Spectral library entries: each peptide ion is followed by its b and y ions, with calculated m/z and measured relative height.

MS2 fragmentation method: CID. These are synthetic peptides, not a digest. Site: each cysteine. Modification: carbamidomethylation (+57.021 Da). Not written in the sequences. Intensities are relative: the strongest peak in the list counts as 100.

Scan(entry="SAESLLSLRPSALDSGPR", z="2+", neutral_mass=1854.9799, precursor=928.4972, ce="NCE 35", ms2=[(1681.875,1,"b17"),(1584.823,3,"b16"),(1568.875,1,"y15"),(1527.801,2,"b15"),(1481.844,1,"y14"),(1440.769,100,"b14"),(1368.759,1,"y13"),(1325.742,3,"b13"),(1255.675,1,"y12"),(1212.658,1,"b12"),(1168.643,1,"y11"),(1141.621,1,"b11"),(1054.589,1,"b10"),(957.536,9,"b9"),(899.458,26,"y9"),(849.463,2,"y16 2+"),(841.441,1,"b17 2+"),(802.405,2,"y8"),(784.941,23,"y15 2+"),(764.404,1,"b15 2+"),(741.425,1,"y14 2+"),(715.373,2,"y7"),(688.351,1,"b7"),(684.883,1,"y13 2+"),(663.375,1,"b13 2+"),(644.336,1,"y6"),(628.341,1,"y12 2+"),(606.833,1,"b12 2+"),(601.319,1,"b6"),(584.825,1,"y11 2+"),(571.314,1,"b11 2+"),(531.252,1,"y5"),(528.283,1,"y10 2+"),(488.235,1,"b5"),(479.272,1,"b9 2+"),(450.233,1,"y9 2+"),(416.225,51,"y4"),(375.151,1,"b4"),(329.193,1,"y3"),(272.172,1,"y2")])

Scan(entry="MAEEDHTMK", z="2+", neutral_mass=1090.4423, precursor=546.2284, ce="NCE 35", ms2=[(960.409,48,"y8"),(945.344,22,"b8"),(889.372,100,"y7"),(814.304,14,"b7"),(760.329,50,"y6"),(713.256,14,"b6"),(631.287,26,"y5"),(576.197,11,"b5"),(516.260,24,"y4"),(480.708,64,"y8 2+"),(473.176,1,"b8 2+"),(461.170,8,"b4"),(445.190,35,"y7 2+"),(407.655,1,"b7 2+"),(380.668,1,"y6 2+"),(379.201,16,"y3"),(332.127,15,"b3"),(316.147,1,"y5 2+"),(278.153,9,"y2"),(258.634,1,"y4 2+"),(203.085,22,"b2")])

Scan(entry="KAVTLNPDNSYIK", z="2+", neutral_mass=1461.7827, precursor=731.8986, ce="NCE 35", ms2=[(1334.695,24,"y12"),(1316.684,20,"b12"),(1263.658,19,"y11"),(1203.600,17,"b11"),(1164.589,38,"y10"),(1063.542,26,"y9"),(1040.537,7,"b10"),(953.505,4,"b9"),(950.458,71,"y8"),(839.462,29,"b8"),(836.415,100,"y7"),(739.362,3,"y6"),(658.846,5,"b12 2+"),(632.333,3,"y11 2+"),(627.382,22,"b6"),(624.335,34,"y5"),(602.304,2,"b11 2+"),(532.275,1,"y9 2+"),(520.772,3,"b10 2+"),(513.340,24,"b5"),(510.292,4,"y4"),(477.256,1,"b9 2+"),(423.260,2,"y3"),(420.235,1,"b8 2+"),(418.711,1,"y7 2+"),(400.255,5,"b4"),(370.185,1,"y6 2+"),(314.195,1,"b6 2+"),(299.208,7,"b3"),(260.197,4,"y2")])

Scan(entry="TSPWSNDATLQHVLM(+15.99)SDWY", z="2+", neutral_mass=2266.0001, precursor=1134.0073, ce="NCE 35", ms2=[(1981.875,7,"y16"),(1899.854,28,"b17"),(1795.796,43,"y15"),(1784.827,11,"b16"),(1708.764,17,"y14"),(1697.795,64,"b15"),(1594.721,21,"y13"),(1550.760,100,"b14"),(1479.694,48,"y12"),(1437.676,43,"b13"),(1408.657,49,"y11"),(1338.607,17,"b12"),(1307.609,49,"y10"),(1201.548,12,"b11"),(1194.525,25,"y9"),(1083.484,14,"y18 2+"),(1073.490,13,"b10"),(1066.466,54,"y8"),(991.441,5,"y16 2+"),(960.406,12,"b9"),(929.407,10,"y7"),(898.401,4,"y15 2+"),(892.917,7,"b16 2+"),(859.358,8,"b8"),(854.885,2,"y14 2+"),(849.401,12,"b15 2+"),(830.339,22,"y6"),(788.321,15,"b7"),(775.884,4,"b14 2+"),(740.350,2,"y12 2+"),(719.341,2,"b13 2+"),(717.255,26,"y5"),(673.294,4,"b6"),(654.308,3,"y10 2+"),(597.766,1,"y9 2+"),(570.219,11,"y4"),(559.251,3,"b5"),(483.187,3,"y3"),(472.219,8,"b4"),(368.160,11,"y2")])

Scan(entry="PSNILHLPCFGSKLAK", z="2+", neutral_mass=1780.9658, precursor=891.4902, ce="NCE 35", ms2=[(1635.868,2,"b15"),(1564.830,1,"b14"),(1483.845,1,"y13"),(1451.746,4,"b13"),(1370.761,12,"y12"),(1323.651,3,"b12"),(1257.677,43,"y11"),(1236.619,3,"b11"),(1179.598,5,"b10"),(1120.618,32,"y10"),(1032.530,2,"b9"),(1007.534,100,"y9"),(910.482,3,"y8"),(872.499,6,"b8"),(818.437,47,"b15 2+"),(799.448,9,"y14 2+"),(782.919,27,"b14 2+"),(775.446,71,"b7"),(750.451,7,"y7"),(742.426,4,"y13 2+"),(726.377,9,"b13 2+"),(685.884,3,"y12 2+"),(662.362,27,"b6"),(662.329,27,"b12 2+"),(629.342,2,"y11 2+"),(603.382,4,"y6"),(590.303,3,"b10 2+"),(546.361,3,"y5"),(525.303,10,"b5"),(504.271,1,"y9 2+"),(459.329,2,"y4"),(436.753,1,"b8 2+"),(412.219,7,"b4"),(331.234,6,"y3"),(299.135,5,"b3")])

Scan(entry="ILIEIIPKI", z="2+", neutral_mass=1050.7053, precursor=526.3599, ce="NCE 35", ms2=[(938.628,4,"y8"),(920.618,6,"b8"),(825.544,100,"y7"),(792.523,3,"b7"),(712.460,35,"y6"),(695.470,58,"b6"),(583.418,28,"y5"),(582.386,34,"b5"),(470.334,37,"y4"),(469.302,20,"b4"),(460.813,8,"b8 2+"),(413.276,26,"y7 2+"),(357.250,70,"y3"),(340.259,10,"b3"),(260.197,4,"y2"),(235.670,1,"y4 2+"),(227.175,37,"b2")])

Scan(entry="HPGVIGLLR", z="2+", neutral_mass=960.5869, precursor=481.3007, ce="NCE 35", ms2=[(824.535,26,"y8"),(787.482,2,"b8"),(727.482,81,"y7"),(674.398,1,"b7"),(670.461,4,"y6"),(571.393,5,"y5"),(561.314,1,"b6"),(504.293,1,"b5"),(458.309,5,"y4"),(412.771,100,"y8 2+"),(401.287,1,"y3"),(391.209,2,"b4"),(364.245,1,"y7 2+"),(335.734,1,"y6 2+"),(292.140,1,"b3"),(288.203,1,"y2"),(286.200,1,"y5 2+"),(235.119,60,"b2"),(196.108,1,"b4 2+"),(175.119,2,"y1")])